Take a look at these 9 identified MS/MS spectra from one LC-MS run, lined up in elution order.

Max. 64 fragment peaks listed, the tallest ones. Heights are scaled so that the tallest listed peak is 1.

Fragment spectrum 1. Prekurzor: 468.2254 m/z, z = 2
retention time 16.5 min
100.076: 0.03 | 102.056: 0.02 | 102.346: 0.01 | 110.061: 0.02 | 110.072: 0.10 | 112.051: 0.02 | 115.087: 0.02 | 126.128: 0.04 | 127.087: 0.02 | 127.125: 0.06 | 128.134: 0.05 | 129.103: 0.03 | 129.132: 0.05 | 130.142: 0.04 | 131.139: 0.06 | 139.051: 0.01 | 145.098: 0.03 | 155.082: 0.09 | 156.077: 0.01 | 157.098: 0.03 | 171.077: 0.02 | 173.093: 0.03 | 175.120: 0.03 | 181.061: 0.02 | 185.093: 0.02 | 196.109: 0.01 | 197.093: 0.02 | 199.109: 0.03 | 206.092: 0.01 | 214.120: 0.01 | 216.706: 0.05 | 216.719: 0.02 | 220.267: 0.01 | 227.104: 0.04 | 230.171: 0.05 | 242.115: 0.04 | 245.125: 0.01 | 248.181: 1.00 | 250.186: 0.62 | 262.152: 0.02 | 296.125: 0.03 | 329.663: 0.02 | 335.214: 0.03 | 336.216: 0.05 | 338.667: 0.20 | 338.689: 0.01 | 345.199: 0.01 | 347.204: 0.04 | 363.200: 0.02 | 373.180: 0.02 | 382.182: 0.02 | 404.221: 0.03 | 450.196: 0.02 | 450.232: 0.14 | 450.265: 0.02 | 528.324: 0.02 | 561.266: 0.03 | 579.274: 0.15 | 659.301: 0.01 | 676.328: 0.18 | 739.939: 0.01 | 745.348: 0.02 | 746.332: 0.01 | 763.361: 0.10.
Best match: ATSPESTSR (0.99)
Modified residues: none
Precursor mass error: +0.7 ppm
Backbone bonds with an ion: 7 of 8
Protein match: Formin-binding protein 4 (FNBP4, Q8N3X1)
Peak assignments: 102.056 is immonium E, 145.098 is a2, 155.082 is b2-18, 173.093 is b2, 175.120 is y1, 242.115 is b3-18, 245.125 is y2-17, 262.152 is y2, 329.663 is y6-18^2, 338.667 is y6^2, 363.200 is y3, 373.180 is y7-18^2, 382.182 is y7^2, 450.232 is y4, 561.266 is y5-18, 579.274 is y5, 659.301 is y6-17, 676.328 is y6, 745.348 is y7-18, 746.332 is y7-17, 763.361 is y7

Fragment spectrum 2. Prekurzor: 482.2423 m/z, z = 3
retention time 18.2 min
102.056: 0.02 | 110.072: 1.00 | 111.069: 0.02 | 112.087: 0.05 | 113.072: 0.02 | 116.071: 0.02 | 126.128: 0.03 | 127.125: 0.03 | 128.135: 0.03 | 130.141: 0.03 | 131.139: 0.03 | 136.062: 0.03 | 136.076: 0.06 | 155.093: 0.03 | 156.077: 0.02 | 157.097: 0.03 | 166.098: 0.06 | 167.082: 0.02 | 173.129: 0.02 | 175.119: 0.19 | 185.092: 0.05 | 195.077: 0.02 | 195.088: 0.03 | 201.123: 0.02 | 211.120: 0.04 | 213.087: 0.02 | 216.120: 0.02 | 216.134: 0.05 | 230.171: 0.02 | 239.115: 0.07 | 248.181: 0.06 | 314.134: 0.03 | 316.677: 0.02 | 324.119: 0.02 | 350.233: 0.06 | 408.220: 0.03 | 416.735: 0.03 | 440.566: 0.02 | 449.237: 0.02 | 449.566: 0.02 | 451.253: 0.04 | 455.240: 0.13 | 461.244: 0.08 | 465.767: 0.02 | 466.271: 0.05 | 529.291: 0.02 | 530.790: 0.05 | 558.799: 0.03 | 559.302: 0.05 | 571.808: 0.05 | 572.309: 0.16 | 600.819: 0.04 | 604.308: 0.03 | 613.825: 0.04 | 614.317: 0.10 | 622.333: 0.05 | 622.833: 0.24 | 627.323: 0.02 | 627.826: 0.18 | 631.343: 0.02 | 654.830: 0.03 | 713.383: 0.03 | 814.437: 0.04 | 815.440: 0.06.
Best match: HTM[Oxidation]EVTVYHRR (0.90)
Modified residues: oxidation on M3
Precursor mass error: +0.7 ppm
Backbone bonds with an ion: 4 of 10
Protein match: Melanocyte protein PMEL (PMEL, P40967)
Peak assignments: 102.056 is immonium E, 110.072 is immonium H, 112.087 is immonium R-17, 136.076 is immonium Y, 173.129 is internal VT-28, 175.119 is y1, 201.123 is internal VT, 211.120 is a2, 239.115 is b2, 451.253 is y3-17, 465.767 is y7^2, 614.317 is y4-17, 631.343 is y4, 713.383 is y5-17, 814.437 is y6-17

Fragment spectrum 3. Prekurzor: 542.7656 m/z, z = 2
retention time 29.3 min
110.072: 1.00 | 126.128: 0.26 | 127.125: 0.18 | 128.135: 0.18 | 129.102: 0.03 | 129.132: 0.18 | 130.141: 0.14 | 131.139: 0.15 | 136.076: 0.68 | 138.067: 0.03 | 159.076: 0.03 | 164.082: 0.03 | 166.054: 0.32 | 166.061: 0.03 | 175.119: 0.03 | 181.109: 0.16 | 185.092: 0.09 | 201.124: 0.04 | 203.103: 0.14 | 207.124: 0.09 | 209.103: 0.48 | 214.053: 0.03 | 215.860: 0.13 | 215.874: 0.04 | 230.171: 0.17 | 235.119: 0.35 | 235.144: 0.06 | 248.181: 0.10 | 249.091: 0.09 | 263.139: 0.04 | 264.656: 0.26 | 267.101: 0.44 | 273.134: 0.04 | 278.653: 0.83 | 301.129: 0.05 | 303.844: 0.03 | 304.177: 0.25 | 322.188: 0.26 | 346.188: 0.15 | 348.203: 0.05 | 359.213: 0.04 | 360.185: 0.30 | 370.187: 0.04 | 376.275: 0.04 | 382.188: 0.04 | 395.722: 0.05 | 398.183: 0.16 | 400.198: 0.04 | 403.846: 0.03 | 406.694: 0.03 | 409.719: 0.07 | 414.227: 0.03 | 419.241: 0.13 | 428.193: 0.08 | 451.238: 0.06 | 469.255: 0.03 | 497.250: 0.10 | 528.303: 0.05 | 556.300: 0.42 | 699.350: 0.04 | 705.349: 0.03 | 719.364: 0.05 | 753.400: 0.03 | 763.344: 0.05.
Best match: HAIPHYVTM[Oxidation] (0.99)
Modified residues: oxidation on M9
Precursor mass error: -0.5 ppm
Backbone bonds with an ion: 7 of 8
Protein match: G-protein coupled receptor 143 (GPR143, P51810)
Peak assignments: 110.072 is immonium H, 136.076 is immonium Y, 166.054 is y1, 181.109 is a2, 201.124 is internal VT, 203.103 is y2-64, 207.124 is internal PH-28, 209.103 is b2, 235.119 is internal PH, 235.144 is internal YV-28, 249.091 is y2-18, 263.139 is internal YV, 267.101 is y2, 273.134 is internal HY-28, 278.653 is b5^2, 301.129 is internal HY, 304.177 is b3-18, 322.188 is b3, 348.203 is internal IPH, 360.185 is b6^2, 398.183 is internal PHY, 400.198 is internal HYV, 409.719 is b7^2, 419.241 is b4, 451.238 is b8-18^2, 497.250 is internal PHYV, 528.303 is a5, 556.300 is b5, 699.350 is y6-64, 719.364 is b6, 763.344 is y6

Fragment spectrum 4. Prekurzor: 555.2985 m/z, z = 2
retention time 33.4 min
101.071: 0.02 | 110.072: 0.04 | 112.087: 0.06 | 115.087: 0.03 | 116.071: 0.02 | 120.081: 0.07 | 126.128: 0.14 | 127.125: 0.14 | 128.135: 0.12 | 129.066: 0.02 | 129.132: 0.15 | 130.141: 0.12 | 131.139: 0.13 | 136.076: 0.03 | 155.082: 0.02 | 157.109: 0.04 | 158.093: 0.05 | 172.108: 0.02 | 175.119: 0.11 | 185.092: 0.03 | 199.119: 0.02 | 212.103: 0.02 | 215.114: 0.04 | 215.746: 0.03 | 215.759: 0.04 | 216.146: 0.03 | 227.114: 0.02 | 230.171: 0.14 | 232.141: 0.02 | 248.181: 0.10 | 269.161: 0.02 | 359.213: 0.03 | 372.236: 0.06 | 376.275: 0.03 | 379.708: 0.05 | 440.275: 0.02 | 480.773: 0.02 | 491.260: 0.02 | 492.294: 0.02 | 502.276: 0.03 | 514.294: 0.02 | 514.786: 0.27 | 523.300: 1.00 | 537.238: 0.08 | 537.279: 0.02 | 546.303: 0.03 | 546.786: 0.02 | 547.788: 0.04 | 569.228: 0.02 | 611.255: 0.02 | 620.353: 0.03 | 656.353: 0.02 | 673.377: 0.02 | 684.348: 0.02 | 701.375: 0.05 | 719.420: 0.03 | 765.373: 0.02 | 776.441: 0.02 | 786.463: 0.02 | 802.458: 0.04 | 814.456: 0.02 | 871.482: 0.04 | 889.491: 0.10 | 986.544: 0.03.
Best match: RSM[Oxidation]VQFIGR (0.90)
Modified residues: oxidation on M3
Precursor mass error: +1.2 ppm
Backbone bonds with an ion: 6 of 8
Protein match: Mitochondrial carrier homolog 2 (MTCH2, Q9Y6C9)
Peak assignments: 101.071 is immonium Q, 112.087 is immonium R-17, 120.081 is immonium F, 157.109 is y1-18, 158.093 is y1-17, 175.119 is y1, 215.114 is y2-17, 216.146 is a2, 227.114 is b2-17, 232.141 is y2, 492.294 is y4, 523.300 is p-64^2, 546.786 is p-17^2, 620.353 is y5, 701.375 is b6-64, 719.420 is y6, 765.373 is b6, 802.458 is y7-64, 814.456 is b7-64, 871.482 is b8-64, 889.491 is y8-64

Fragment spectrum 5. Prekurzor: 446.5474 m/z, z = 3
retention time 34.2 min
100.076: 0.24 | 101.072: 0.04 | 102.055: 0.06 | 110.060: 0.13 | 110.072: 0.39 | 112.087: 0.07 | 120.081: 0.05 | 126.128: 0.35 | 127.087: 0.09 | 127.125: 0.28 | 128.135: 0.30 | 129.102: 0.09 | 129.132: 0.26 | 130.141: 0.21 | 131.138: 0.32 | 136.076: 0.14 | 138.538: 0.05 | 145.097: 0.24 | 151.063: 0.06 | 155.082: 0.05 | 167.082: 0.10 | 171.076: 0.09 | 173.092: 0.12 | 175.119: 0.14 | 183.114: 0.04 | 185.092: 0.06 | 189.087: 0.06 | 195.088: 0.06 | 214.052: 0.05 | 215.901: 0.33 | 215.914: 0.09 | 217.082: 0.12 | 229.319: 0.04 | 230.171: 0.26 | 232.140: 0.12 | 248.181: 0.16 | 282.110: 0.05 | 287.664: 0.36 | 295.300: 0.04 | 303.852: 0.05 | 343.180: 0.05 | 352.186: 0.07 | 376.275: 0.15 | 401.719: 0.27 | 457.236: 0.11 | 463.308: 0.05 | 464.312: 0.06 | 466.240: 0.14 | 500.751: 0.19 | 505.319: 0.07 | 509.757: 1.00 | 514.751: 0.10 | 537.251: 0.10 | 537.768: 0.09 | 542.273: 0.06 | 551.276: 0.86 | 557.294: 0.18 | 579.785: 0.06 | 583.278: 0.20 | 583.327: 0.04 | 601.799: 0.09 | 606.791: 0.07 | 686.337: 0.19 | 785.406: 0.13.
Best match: ATM[Oxidation]SEVEWRGR (0.99)
Modified residues: oxidation on M3
Precursor mass error: +0.7 ppm
Backbone bonds with an ion: 8 of 10
Protein match: Signal recognition particle subunit SRP68 (SRP68, Q9UHB9)
Peak assignments: 102.055 is immonium E, 112.087 is immonium R-17, 145.097 is a2, 155.082 is b2-18, 173.092 is b2, 175.119 is y1, 232.140 is y2, 287.664 is y4^2, 343.180 is y5-18^2, 352.186 is y5^2, 401.719 is y6^2, 457.236 is y7-18^2, 466.240 is y7^2, 500.751 is y8-18^2, 509.757 is y8^2, 551.276 is y9-64^2, 557.294 is y4-17, 583.278 is y9^2, 686.337 is y5-17, 785.406 is y6-17

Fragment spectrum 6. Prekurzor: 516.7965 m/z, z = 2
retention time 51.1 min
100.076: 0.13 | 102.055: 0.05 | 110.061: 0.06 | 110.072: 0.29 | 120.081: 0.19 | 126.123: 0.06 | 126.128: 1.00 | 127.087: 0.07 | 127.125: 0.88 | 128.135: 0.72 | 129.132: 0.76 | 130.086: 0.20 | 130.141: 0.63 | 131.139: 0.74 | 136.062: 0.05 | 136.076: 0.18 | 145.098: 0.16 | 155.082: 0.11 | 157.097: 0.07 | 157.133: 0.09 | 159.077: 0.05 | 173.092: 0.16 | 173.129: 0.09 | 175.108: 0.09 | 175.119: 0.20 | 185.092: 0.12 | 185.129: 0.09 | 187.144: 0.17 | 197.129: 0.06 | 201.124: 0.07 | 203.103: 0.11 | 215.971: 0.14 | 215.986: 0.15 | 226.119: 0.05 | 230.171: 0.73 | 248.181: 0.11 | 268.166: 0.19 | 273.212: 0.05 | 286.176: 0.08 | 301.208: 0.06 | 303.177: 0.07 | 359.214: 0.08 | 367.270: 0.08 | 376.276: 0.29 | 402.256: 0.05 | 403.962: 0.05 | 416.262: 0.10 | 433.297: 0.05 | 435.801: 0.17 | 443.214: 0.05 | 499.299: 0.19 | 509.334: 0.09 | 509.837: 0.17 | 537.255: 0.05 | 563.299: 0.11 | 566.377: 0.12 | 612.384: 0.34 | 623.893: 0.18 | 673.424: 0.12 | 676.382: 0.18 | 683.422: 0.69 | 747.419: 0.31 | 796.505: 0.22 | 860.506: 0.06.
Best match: ATIALM[Oxidation]IQR (0.90)
Modified residues: oxidation on M6
Precursor mass error: -1.3 ppm
Backbone bonds with an ion: 7 of 8
Protein match: Lymphoid-specific helicase (HELLS, Q9NRZ9)
Peak assignments: 145.098 is a2, 155.082 is b2-18, 173.092 is b2, 175.119 is y1, 268.166 is b3-18, 286.176 is b3, 303.177 is y2, 416.262 is y3, 499.299 is y4-64, 563.299 is y4, 612.384 is y5-64, 676.382 is y5, 683.422 is y6-64, 747.419 is y6, 796.505 is y7-64, 860.506 is y7

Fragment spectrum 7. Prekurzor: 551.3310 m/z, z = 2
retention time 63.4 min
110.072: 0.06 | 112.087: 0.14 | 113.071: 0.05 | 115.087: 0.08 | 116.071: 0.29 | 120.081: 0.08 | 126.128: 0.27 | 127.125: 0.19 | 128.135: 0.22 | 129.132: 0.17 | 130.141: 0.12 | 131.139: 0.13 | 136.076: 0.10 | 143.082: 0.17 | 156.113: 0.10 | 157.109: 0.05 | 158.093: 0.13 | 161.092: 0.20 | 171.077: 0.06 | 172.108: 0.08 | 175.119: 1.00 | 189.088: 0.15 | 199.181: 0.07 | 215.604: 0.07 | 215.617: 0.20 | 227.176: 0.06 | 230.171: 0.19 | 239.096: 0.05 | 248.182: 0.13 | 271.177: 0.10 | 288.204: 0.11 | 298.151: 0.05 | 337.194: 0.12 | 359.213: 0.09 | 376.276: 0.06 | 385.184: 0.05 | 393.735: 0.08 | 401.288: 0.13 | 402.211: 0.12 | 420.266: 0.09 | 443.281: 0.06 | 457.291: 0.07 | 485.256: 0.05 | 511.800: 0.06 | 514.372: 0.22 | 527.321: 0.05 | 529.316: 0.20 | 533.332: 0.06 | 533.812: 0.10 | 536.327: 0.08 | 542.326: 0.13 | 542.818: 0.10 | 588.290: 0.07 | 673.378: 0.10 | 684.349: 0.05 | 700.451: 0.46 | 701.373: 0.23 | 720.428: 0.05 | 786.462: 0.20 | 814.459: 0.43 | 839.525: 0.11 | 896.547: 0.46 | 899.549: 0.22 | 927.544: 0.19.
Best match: STGRWLLLR (0.99)
Modified residues: none
Precursor mass error: +1.8 ppm
Backbone bonds with an ion: 6 of 8
Protein match: N-acetylglucosamine-1-phosphodiester alpha-N-acetylglucosaminidase (NAGPA, Q9UK23)
Peak assignments: 112.087 is immonium R-17, 157.109 is y1-18, 158.093 is y1-17, 161.092 is a2, 171.077 is b2-18, 175.119 is y1, 189.088 is b2, 199.181 is internal LL-28, 227.176 is internal LL, 271.177 is y2-17, 288.204 is y2, 385.184 is b4-17, 401.288 is y3, 402.211 is b4, 420.266 is y6-17^2, 457.291 is y7^2, 514.372 is y4, 542.326 is p-18^2, 542.818 is p-17^2, 588.290 is b5, 673.378 is a6, 684.349 is b6-17, 700.451 is y5, 701.373 is b6, 786.462 is a7, 814.459 is b7, 839.525 is y6-17, 896.547 is y7-17, 899.549 is a8, 927.544 is b8

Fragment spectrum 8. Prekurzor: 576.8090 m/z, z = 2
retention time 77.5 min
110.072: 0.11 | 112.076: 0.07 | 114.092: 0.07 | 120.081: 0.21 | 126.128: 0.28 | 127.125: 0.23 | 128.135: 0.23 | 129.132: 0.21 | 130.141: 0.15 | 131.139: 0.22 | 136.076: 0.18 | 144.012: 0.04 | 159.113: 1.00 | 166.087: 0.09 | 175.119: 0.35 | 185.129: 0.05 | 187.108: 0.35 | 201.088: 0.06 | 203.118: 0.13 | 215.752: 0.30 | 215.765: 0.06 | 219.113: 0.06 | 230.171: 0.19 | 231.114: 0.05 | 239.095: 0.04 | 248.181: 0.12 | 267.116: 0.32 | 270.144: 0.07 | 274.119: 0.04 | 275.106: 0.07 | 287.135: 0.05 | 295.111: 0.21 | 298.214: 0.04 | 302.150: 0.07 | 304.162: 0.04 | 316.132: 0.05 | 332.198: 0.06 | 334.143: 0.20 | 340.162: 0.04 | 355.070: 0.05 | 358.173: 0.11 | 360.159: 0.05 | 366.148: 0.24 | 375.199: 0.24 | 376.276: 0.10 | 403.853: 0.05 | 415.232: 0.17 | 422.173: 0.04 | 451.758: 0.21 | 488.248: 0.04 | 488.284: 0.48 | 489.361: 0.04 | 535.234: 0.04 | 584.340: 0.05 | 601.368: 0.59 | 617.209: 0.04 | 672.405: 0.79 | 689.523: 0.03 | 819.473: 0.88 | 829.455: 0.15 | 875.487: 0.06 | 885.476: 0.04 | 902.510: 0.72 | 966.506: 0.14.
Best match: SVM[Oxidation]FAILAER (0.99)
Modified residues: oxidation on M3
Precursor mass error: +2.2 ppm
Backbone bonds with an ion: 8 of 9
Peak assignments: 120.081 is immonium F, 159.113 is a2, 175.119 is y1, 185.129 is internal AI, 187.108 is b2, 201.088 is internal AE, 219.113 is internal FA, 267.116 is internal M[Oxidation]F-28, 270.144 is b3-64, 287.135 is y2-17, 295.111 is internal M[Oxidation]F, 298.214 is internal AIL, 304.162 is y2, 316.132 is b3-18, 332.198 is internal FAI, 334.143 is b3, 358.173 is y3-17, 366.148 is internal M[Oxidation]FA, 375.199 is y3, 488.248 is b5-64, 488.284 is y4, 584.340 is y5-17, 601.368 is y5, 672.405 is y6, 819.473 is y7, 902.510 is y8-64, 966.506 is y8

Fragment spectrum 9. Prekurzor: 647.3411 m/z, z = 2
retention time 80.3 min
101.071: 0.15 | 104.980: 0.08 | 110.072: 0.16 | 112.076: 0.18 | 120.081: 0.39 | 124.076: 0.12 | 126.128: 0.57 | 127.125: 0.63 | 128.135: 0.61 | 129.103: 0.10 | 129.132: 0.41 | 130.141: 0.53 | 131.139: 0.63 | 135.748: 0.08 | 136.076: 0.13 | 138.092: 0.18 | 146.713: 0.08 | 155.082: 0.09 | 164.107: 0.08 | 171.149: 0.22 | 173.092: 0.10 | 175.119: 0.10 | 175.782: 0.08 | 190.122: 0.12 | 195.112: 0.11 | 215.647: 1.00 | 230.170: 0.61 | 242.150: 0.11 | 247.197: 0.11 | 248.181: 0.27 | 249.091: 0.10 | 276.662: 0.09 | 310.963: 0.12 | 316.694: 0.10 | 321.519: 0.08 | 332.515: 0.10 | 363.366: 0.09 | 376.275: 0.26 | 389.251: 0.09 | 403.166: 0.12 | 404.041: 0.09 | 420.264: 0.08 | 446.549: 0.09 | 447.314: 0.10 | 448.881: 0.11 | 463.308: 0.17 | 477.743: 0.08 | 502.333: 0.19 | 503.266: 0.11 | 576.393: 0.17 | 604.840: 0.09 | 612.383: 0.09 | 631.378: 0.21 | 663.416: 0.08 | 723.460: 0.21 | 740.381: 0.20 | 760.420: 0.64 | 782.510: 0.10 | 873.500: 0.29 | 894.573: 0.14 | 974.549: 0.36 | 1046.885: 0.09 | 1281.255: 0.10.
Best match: ATM[Oxidation]TIEELLTR (0.99)
Modified residues: oxidation on M3
Precursor mass error: +2.4 ppm
Backbone bonds with an ion: 8 of 10
Protein match: Protein phosphatase 1G (PPM1G, O15355)
Peak assignments: 155.082 is b2-18, 173.092 is b2, 175.119 is y1, 389.251 is y3, 403.166 is b4-18, 502.333 is y4, 631.378 is y5, 760.420 is y6, 873.500 is y7, 974.549 is y8

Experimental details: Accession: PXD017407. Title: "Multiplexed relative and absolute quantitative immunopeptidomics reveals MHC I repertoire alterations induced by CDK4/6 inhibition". The specimen is from Homo sapiens. MHC class I peptides immunoprecipitated with heavy-labelled hipMHC standards added, size-exclusion filtered, TMT 6-plex labelled, SP3 cleanup; C18 trap and analytical capillary column, Q Exactive HF-X. Experimental condition: strain: SK-MEL-28; material: cultured cells; extract: MHC class I immunoprecipitated peptides. Protease digestion: not performed. MS2 fragmentation method: HCD.